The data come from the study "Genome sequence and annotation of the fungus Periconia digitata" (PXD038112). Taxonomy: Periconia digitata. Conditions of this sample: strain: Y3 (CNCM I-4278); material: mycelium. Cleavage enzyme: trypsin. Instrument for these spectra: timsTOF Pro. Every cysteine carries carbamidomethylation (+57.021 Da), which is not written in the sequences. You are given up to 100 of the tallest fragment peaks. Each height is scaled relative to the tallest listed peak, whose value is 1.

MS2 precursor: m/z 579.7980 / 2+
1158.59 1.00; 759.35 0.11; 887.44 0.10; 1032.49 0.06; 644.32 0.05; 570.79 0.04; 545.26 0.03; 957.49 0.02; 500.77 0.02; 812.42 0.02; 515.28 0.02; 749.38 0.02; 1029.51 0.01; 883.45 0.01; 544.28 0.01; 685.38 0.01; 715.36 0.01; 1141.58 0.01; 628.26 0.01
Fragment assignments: 644.32 y(6), 759.35 y(7) +D, 887.44 y(8) +K, 500.77 y(9)++ +L, 544.28 y(10)++ +S, 515.28 b(5), 812.42 b(8) +PAE, 883.45 b(9) +A, 570.79 prec-H2O++, 1158.59 prec
Best match: ASLKDPAEAEK
Confidence in the match: 99%
Modified residues: none; Chemical formula: C49H83N13O19; Explained intensity: 88%; From protein: Glutathione S-transferase (PDIGIT_LOCUS6126, A0A9W4UBX3); Protein's organism: Periconia digitata; Precursor neutral mass: 1157.581 Da; Order not shown by the fragments: P6-E8, E10-K11